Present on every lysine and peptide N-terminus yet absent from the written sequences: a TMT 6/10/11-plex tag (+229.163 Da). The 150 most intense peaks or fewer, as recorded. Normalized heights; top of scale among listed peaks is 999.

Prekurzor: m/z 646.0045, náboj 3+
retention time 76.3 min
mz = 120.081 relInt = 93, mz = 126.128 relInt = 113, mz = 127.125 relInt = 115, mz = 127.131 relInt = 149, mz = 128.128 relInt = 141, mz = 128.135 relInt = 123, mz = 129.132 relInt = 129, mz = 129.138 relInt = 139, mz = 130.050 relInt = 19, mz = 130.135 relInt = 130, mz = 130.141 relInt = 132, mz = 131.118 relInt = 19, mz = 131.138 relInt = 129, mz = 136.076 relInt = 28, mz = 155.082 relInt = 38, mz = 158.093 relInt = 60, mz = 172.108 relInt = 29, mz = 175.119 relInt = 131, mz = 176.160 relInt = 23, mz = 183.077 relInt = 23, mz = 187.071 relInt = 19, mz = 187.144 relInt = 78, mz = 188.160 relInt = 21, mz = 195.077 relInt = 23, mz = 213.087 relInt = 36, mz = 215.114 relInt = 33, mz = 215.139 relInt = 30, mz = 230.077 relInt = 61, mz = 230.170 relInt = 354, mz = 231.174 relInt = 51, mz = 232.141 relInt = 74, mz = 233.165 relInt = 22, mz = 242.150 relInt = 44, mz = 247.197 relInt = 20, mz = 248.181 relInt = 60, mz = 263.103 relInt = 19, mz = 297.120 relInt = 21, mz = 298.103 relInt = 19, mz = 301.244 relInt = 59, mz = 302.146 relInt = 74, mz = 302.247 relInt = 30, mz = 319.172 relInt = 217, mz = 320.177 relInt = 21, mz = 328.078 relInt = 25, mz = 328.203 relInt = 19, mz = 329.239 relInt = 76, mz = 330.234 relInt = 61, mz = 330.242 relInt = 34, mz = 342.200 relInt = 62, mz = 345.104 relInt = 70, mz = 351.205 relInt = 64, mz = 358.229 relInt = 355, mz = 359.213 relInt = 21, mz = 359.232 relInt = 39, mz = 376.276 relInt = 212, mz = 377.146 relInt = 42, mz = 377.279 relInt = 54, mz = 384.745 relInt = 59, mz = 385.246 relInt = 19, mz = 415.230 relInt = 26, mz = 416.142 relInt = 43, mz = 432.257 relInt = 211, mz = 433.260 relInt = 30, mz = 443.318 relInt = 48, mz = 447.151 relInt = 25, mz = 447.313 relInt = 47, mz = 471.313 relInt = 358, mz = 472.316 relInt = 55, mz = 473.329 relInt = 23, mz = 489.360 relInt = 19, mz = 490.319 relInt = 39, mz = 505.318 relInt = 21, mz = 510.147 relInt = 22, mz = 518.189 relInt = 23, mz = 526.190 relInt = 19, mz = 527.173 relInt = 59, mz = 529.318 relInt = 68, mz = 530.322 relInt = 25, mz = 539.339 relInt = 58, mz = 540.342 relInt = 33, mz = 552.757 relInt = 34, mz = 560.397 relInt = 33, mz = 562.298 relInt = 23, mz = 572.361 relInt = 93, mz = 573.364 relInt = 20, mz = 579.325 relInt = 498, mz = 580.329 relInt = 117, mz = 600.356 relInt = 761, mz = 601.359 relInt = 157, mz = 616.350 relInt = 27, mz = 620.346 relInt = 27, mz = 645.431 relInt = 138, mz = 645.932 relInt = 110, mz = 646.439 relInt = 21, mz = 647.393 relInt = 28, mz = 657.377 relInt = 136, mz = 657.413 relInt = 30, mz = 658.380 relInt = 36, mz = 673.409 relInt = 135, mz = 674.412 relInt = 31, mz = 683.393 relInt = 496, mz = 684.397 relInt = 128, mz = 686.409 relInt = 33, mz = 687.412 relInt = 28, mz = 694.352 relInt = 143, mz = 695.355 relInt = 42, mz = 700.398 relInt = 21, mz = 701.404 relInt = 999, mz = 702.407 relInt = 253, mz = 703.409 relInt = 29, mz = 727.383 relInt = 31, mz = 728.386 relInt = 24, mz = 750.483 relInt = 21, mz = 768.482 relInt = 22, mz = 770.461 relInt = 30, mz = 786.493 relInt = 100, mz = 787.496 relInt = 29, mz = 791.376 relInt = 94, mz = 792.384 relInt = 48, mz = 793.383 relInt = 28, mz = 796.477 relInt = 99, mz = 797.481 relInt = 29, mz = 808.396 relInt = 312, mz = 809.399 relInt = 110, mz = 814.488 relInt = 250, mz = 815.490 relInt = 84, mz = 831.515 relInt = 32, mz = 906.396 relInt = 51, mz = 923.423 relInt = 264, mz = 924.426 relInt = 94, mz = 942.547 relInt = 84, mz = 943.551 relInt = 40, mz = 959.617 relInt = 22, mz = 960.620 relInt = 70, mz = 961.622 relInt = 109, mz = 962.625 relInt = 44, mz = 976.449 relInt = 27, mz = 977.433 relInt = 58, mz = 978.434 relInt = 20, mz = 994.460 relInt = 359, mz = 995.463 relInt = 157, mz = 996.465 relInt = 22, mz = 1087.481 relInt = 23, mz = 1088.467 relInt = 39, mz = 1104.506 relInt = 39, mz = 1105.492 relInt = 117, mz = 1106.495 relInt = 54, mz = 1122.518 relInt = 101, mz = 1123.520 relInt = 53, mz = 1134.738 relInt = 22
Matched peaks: 701.404 -> b_4, 600.356 -> b_3, 579.325 -> y_5, 683.393 -> b_4-H2O, 994.460 -> y_9, 471.313 -> b_2, 358.229 -> b_1, 230.170 -> whole tag, 808.396 -> y_7, 923.423 -> y_8, 702.407 -> b_4 13C, 814.488 -> b_5, 319.172 -> y_3, 432.257 -> y_4, 995.463 -> y_9 13C, 601.359 -> b_3 13C, 127.131 -> reporter ion, 694.352 -> y_6, 128.128 -> reporter ion, 129.138 -> reporter ion, 673.409 -> a_4, 130.141 -> reporter ion, 175.119 -> y_1, 130.135 -> reporter ion, 129.132 -> reporter ion, 131.138 -> reporter ion, 684.397 -> b_4-H2O 13C, 128.135 -> reporter ion, 1105.492 -> y_10-NH3, 580.329 -> y_5 13C, 127.125 -> reporter ion, 126.128 -> reporter ion, 809.399 -> y_7 13C, 1122.518 -> y_10, 786.493 -> a_5, 796.477 -> b_5-H2O, 791.376 -> y_7-NH3, 924.426 -> y_8 13C, 120.081 -> immonium F, 572.361 -> a_3, 942.547 -> b_6, 815.490 -> b_5 13C, 187.144 -> TL-CO internal, 232.141 -> y_2, 302.146 -> y_3-NH3, 345.104 -> DND internal, 230.077 -> DN internal, 330.234 -> a_1, 158.093 -> y_1-NH3, 977.433 -> y_9-NH3, 472.316 -> b_2 13C, 1106.495 -> y_10-NH3 13C, 1123.520 -> y_10 13C, 231.174 -> whole tag 13C, 906.396 -> y_8-NH3, 443.318 -> a_2, 792.384 -> y_7-NH3 13C, 242.150 -> LQ internal, 416.142 -> ADND internal, 695.355 -> y_6 13C, 377.146 -> NDF internal, 943.551 -> b_6 13C, 359.232 -> b_1 13C, 1104.506 -> y_10-H2O, 552.757 -> y_10-H2O^2, 215.114 -> y_2-NH3, 674.412 -> a_4 13C, 433.260 -> y_4 13C, 215.139 -> TL internal, 797.481 -> b_5-H2O 13C, 787.496 -> a_5 13C, 703.409 -> b_4 13C2, 793.383 -> y_7-NH3 13C2, 976.449 -> y_9-H2O, 415.230 -> y_4-NH3, 562.298 -> y_5-NH3, 996.465 -> y_9 13C2, 320.177 -> y_3 13C, 978.434 -> y_9-NH3 13C, 573.364 -> a_3 13C, 263.103 -> DF internal, 187.071 -> AD internal
Proposed peptide: QLETLQADNDFLSGR (confidence 99%)
Mods: only the fixed ones | Elemental formula: C80[13C]4H135N22[15N]O29 | Calculated monoisotopic mass: 1934.9901 Da | Error: +0.8 ppm | Share of listed intensity explained: 79% | Backbone bonds with an ion: 14 of 14 | Measured neutral mass: 1934.992 Da | Order not shown by the fragments: none

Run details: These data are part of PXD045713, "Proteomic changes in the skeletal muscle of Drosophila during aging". Sample organism: Drosophila melanogaster. The sample: run type: fraction series; strain: w1118; material: thorax (skeletal muscle), male; mixed conditions: age 1 week and 8 weeks; fraction: 13. Digest: trypsin. Acquisition details: instrument Orbitrap Fusion, fragmentation HCD.